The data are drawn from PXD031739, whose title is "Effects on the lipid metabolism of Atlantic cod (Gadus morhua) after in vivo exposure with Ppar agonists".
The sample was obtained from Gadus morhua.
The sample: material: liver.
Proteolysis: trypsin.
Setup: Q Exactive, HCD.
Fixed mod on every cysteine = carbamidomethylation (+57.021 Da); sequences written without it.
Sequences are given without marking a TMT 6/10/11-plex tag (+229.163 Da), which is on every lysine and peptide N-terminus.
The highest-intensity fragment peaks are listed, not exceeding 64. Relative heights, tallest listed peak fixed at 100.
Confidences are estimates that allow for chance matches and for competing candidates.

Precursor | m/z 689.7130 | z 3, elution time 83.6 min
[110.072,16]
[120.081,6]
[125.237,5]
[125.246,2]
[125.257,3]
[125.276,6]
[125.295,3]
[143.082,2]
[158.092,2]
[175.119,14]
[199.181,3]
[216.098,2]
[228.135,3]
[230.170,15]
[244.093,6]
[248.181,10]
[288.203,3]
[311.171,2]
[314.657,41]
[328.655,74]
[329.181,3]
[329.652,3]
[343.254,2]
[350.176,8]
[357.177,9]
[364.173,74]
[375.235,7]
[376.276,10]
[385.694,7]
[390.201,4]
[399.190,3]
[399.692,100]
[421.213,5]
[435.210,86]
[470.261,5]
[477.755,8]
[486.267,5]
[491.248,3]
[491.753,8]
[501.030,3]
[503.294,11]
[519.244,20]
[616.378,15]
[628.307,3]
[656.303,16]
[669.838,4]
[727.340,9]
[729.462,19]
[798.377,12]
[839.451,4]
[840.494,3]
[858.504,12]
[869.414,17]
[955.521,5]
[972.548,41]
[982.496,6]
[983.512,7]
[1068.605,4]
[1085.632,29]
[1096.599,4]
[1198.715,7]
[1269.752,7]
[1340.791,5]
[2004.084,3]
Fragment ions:
175.119  y1 +R
288.203  y2 +I
375.235  y3 +S
503.294  y4 +Q
616.378  y5 +L
729.462  y6 +L
858.504  y7 +E
972.548  y8 +N
1085.632  y9 +I
1198.715  y10 +I
1269.752  y11 +A
1340.791  y12 +A
390.201  b1 +C
519.244  b2 +E
656.303  b3 +H
328.655  b3²⁺
727.340  b4 +A
364.173  b4²⁺
798.377  b5 +A
399.692  b5²⁺
869.414  b6 +A
435.210  b6²⁺
982.496  b7 +I
491.753  b7²⁺
669.838  b10²⁺ +INE
158.092  y1-NH3
486.267  y4-NH3
840.494  y7-H2O
955.521  y8-NH3
1068.605  y9-NH3
491.248  a2
628.307  a3
143.082  int. AA
216.098  int. QS
228.135  int. IN
244.093  int. NE
311.171  int. LQS-H2O
329.181  int. LQS
357.177  int. INE
470.261  int. IINE
110.072  imm. H
230.170  tag ion
Match: CEHAAAIINELLQSIR
Match probability: 0.99
Calculated monoisotopic mass: 2066.1145 Da
Share of listed intensity explained: 82%
Backbone bonds with an ion: 15 of 15
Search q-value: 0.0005
From protein: K Homology domain-containing protein (A0A8C4YYV6)
Species: Gadus morhua
Stretches of unproven order: none